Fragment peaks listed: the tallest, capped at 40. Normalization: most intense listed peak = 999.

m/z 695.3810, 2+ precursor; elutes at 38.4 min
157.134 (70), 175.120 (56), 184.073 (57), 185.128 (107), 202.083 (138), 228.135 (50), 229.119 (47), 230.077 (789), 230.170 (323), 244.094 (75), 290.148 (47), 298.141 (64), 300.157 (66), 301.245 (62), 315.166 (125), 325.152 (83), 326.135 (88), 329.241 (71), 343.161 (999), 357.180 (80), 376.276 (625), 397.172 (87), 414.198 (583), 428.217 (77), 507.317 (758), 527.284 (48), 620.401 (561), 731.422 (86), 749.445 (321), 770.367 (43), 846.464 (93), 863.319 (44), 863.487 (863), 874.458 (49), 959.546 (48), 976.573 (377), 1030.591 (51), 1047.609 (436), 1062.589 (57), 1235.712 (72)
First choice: NDIAINELMK[TMT6plex]
Confidence in the match: 0.99
Alternatives: none
Formula: C57[13C]4H105N14[15N]O19S
Precursor error: -4.5 ppm
Intensity explained: 92%
Bond coverage: 8 of 9
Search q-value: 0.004
Protein: 26S proteasome non-ATPase regulatory subunit 7 (Psmd7, P26516)
Location: 104-113
Neutral mass: 1388.747 Da
Residues the ladder does not order: N1-D2
Labelled peaks: IA-CO internal at 157.134 | IA internal at 185.128 | a2 at 202.083 | IN internal at 228.135 | DI internal at 229.119 | b2 at 230.077 | cleaved tag at 230.170 | NE internal at 244.094 | DIA internal at 300.157 | a3 at 315.166 | b3-H2O at 325.152 | b3-NH3 at 326.135 | b3 at 343.161 | INE internal at 357.180 | y1 at 376.276 | b4-NH3 at 397.172 | b4 at 414.198 | AINE internal at 428.217 | y2 at 507.317 | b5 at 527.284 | y3 at 620.401 | y4 at 749.445 | b7 at 770.367 | y5-NH3 at 846.464 | y5 at 863.487 | y6-NH3 at 959.546 | y6 at 976.573 | y7-NH3 at 1030.591 | y7 at 1047.609

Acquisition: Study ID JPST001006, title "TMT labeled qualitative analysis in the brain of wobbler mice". Source species: Mus musculus. The proteins had been digested by trypsin. Instrument | Q Exactive.